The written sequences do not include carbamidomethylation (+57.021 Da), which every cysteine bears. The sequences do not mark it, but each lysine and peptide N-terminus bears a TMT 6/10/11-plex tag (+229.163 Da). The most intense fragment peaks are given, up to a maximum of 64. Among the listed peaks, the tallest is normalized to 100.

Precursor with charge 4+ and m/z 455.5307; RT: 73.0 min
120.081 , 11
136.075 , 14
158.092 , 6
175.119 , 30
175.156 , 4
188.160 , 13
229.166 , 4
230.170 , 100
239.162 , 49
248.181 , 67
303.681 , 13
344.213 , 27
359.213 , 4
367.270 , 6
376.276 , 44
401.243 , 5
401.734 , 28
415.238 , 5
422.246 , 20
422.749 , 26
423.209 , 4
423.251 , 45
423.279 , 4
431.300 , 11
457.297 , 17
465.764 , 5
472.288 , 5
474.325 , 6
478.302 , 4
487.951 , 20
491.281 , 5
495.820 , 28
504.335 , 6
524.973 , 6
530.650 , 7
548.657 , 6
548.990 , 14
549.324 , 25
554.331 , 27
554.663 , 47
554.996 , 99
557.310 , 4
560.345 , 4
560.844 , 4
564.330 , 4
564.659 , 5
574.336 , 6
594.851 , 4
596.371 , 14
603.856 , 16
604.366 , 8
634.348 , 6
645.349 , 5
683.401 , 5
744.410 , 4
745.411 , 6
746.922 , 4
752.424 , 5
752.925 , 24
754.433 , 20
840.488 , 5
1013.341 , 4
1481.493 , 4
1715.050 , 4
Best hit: NLRSEEQKK
Confidence in the match: confident, 99%
Theoretical neutral mass: 1818.0932 Da
Mass error: +0.3 ppm
Matched intensity: 28%
Bonds covered: 8 of 8
Observed mass: 1818.094 Da
Stretches of unproven order: none
Marked peaks: 230.17 is intact tag; 344.21 is b1; 367.27 is y2²⁺; 376.28 is y1; 415.24 is b5²⁺; 431.30 is y3²⁺; 457.30 is b2; 495.82 is y4²⁺; 560.35 is y5²⁺; 560.84 is y5²⁺ M+1; 594.85 is y6-H2O²⁺; 596.37 is b3-NH3; 603.86 is y6²⁺; 683.40 is b4-NH3

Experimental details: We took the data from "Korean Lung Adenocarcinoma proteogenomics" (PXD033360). Organism(s): Homo sapiens. Conditions of this sample: material: lung tissue; clinical group: never-smoker lung adenocarcinoma without EGFR or ALK alteration; extract: tryptic peptides, high-pH reversed-phase fraction, global proteome; fraction: 3. Protein cleavage by trypsin. These are HCD spectra acquired on Q Exactive.